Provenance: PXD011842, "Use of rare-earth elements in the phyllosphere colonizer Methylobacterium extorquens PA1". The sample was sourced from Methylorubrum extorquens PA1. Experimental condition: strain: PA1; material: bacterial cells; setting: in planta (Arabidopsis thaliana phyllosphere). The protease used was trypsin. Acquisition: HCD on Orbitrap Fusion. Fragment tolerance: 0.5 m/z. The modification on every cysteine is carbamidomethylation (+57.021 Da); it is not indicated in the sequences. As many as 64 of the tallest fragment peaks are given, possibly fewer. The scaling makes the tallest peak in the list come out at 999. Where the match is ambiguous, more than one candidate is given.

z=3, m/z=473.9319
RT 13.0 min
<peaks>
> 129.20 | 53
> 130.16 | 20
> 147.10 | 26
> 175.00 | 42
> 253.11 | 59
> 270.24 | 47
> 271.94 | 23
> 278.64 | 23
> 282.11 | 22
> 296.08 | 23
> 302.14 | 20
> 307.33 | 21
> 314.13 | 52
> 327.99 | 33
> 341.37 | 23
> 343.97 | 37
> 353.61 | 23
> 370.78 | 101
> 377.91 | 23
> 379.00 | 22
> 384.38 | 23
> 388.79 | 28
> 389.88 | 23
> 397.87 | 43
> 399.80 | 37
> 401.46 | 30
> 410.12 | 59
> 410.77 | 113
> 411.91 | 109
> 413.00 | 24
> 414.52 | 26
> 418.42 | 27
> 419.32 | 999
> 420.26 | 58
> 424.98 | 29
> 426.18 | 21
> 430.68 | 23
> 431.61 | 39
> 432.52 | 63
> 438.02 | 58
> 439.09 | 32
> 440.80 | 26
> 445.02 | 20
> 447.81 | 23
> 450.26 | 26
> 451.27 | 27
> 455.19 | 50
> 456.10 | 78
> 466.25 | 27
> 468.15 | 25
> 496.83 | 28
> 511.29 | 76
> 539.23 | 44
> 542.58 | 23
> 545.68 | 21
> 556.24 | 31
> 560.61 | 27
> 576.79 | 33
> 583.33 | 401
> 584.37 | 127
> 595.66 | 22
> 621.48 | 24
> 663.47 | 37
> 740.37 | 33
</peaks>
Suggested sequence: LRPTDPPSPQRR
P(correct): 0.99
Mods: none | Molecular formula: C60H102N22O18 | Monoisotopic mass: 1418.7742 Da | Backbone bonds with an ion: 3 of 11 | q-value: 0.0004 | Measured neutral mass: 1418.774 Da
Peak labels: 419.32 is y7²⁺, 583.33 is b5, 584.37 is b5 13C, 370.78 is y6²⁺, 270.24 is b2, 740.37 is y6